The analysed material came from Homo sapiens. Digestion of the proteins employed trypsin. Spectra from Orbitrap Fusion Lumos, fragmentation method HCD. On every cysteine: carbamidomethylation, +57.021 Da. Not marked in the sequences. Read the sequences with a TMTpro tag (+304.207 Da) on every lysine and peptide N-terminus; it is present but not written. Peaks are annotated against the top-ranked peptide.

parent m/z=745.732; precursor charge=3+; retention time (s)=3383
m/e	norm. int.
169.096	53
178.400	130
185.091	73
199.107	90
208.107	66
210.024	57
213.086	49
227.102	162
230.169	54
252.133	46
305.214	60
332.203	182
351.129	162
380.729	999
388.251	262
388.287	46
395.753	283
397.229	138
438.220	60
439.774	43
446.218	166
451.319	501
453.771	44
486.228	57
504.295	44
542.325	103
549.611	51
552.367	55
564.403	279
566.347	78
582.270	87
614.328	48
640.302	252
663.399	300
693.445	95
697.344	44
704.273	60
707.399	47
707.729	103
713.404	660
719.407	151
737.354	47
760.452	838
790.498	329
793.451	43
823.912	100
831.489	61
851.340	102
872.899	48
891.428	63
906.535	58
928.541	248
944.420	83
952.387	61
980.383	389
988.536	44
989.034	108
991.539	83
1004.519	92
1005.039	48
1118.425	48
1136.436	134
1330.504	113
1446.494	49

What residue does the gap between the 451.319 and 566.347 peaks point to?
The distance between the peaks is 115.028, which fits the residue mass of aspartate (D), 115.027.

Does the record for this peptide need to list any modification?
Yes. Modification entry: phosphorylation on T1.

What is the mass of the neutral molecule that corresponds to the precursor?
2234.174 Da, calculated as (m/z − 1.00728) × 3.

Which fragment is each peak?
451.319 [y1] | 566.347 [y2] | 663.399 [y3] | 332.203 [y3²⁺] | 760.452 [y4] | 380.729 [y4²⁺] | 831.489 [y5] | 928.541 [y6] | 486.228 [b1] | 640.302 [b3] | 737.354 [b4] | 891.428 [b6] | 1004.519 [b7] | 542.325 [b3-H3PO4] | 793.451 [b6-H3PO4] | 906.535 [b7-H3PO4] | 169.096 [int(PA)] | 185.091 [int(PD-CO)] | 199.107 [int(TP)] | 213.086 [int(PD)] | 252.133 [int(PGP)] | 305.214 [whole tag]

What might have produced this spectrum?
T(ph)PGPPGLTTTPAPPDK
Estimated probability: 99%

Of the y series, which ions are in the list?
y1, y2, y3, y4, y5 and y6.

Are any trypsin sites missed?
No.

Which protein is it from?
Retinoic acid-induced protein 1 (RAI1, Q7Z5J4), residues 1068 to 1083.

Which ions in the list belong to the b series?
b1, b3, b4, b6 and b7.